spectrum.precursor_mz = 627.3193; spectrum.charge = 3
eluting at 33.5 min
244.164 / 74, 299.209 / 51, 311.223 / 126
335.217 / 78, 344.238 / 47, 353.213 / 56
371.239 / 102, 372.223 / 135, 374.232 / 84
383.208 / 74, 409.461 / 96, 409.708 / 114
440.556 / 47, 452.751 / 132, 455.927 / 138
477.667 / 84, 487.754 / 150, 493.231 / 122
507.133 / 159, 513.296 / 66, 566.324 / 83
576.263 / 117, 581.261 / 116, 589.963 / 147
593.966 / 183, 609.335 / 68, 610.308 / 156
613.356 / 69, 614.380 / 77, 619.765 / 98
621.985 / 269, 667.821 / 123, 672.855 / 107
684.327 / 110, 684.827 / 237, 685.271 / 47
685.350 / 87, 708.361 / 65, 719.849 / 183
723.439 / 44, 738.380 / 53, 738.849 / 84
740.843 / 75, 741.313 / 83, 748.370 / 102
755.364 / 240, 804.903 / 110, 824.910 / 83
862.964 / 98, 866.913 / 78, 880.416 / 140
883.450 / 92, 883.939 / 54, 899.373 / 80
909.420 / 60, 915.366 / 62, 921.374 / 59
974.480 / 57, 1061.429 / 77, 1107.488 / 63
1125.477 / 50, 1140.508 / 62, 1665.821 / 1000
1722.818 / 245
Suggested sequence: LTGVAAPINDYGAIQQPK and an aluminium ion in place of three protons (+23.958 Da), position not fixed by the fragments [highly likely]
Protein: TonB-dependent receptor (CCNA_01859, A0A0H3C8C8)
Species: Caulobacter vibrioides
Neutral mass: 1878.936 Da
Ion assignments: 244.164 = y2+ +PK | 372.223 = y3+ +Q | 613.356 = y5+ +IQ | 452.751 = y8++ +YGA | 684.327 = y12++ | 719.849 = y13++ +A | 755.364 = y14++ +A | 804.903 = y15++ +V | 1665.821 = y16+ +G | 883.939 = y17++ +T | 513.296 = b6+ | 723.439 = b8+ +PI | 1140.508 = y10-NH3+ | 824.910 = y16-NH3++ | 353.213 = b4-H2O+

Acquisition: The sample originates from Caulobacter vibrioides NA1000. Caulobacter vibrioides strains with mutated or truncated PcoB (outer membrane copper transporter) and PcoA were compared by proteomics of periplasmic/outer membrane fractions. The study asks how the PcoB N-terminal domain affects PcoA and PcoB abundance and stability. Recorded for this sample: strain: NA1000; medium: PYE. The digestion used trypsin. Data acquired on timsTOF Pro.